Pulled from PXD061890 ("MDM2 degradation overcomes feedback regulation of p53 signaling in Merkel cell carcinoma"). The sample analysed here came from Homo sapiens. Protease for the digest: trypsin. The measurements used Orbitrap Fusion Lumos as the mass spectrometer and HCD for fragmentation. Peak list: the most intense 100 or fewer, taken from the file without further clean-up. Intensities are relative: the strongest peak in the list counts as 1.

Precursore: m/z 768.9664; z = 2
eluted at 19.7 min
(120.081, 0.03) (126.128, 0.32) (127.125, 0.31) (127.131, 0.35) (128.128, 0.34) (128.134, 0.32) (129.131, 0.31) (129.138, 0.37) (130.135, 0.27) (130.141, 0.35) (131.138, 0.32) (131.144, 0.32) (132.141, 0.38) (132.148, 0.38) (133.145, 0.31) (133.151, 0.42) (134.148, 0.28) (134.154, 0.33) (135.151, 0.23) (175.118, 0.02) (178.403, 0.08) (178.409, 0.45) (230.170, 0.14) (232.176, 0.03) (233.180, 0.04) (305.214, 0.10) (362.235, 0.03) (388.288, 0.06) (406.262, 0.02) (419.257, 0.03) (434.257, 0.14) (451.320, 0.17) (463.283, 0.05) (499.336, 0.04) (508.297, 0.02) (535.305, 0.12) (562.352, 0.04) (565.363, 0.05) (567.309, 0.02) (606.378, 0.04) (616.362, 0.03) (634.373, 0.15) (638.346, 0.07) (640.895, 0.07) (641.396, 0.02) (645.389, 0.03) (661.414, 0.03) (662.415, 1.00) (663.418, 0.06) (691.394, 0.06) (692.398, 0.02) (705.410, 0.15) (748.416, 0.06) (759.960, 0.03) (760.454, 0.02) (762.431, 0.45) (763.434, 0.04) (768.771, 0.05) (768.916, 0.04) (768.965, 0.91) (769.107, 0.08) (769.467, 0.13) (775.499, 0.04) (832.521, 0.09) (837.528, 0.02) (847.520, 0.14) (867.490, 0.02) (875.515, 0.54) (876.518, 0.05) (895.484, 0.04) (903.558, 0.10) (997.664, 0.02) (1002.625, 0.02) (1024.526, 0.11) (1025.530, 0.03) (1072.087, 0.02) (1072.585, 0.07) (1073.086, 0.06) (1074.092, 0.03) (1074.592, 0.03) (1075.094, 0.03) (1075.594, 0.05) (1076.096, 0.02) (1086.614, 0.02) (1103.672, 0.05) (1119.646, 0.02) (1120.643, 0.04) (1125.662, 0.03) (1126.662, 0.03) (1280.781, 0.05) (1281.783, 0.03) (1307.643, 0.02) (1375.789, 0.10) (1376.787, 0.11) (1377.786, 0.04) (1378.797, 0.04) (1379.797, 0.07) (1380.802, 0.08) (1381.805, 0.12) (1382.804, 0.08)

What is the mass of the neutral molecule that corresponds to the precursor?
That works out to 1535.918 Da: (m/z − 1.00728) × 2.

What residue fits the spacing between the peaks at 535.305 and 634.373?
A residue mass of 99.068, that of valine (V), matches the observed gap of 99.068.

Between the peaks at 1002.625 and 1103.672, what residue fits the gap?
The two peaks differ by 101.047; this matches threonine (T), residue mass 101.048.

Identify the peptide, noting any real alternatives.
[TMTpro]-ETVAGIPNK[TMTpro] (99%)

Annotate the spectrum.
126.128: reporter ion
127.125: reporter ion
127.131: reporter ion
128.128: reporter ion
128.134: reporter ion
129.131: reporter ion
129.138: reporter ion
130.135: reporter ion
130.141: reporter ion
131.138: reporter ion
131.144: reporter ion
132.141: reporter ion
132.148: reporter ion
133.145: reporter ion
133.151: reporter ion
134.148: reporter ion
134.154: reporter ion
135.151: reporter ion
305.214: cleaved tag
406.262: a(1)
434.257: b(1)
451.320: y(1)
535.305: b(2)
565.363: y(2)
606.378: a(3)
616.362: b(3)-18
634.373: b(3)
645.389: y(3)-17
662.415: y(3)
663.418: y(3) isotope
705.410: b(4)
759.960: parent-18^2
762.431: b(5)
763.434: b(5) isotope
768.965: parent^2
769.467: parent^2 isotope
775.499: y(4)
832.521: y(5)
847.520: a(6)
875.515: b(6)
876.518: b(6) isotope
903.558: y(6)
1002.625: y(7)
1086.614: b(8)
1103.672: y(8)

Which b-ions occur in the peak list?
b1, b2, b3, b4, b5, b6 and b8.

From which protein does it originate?
AT-rich interactive domain-containing protein 2 (ARID2, Q68CP9), residues 1525 to 1533.

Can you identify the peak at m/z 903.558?
mz=903.558; ion=y(6); description=the last 6 residues (AGIPNK), charge 1+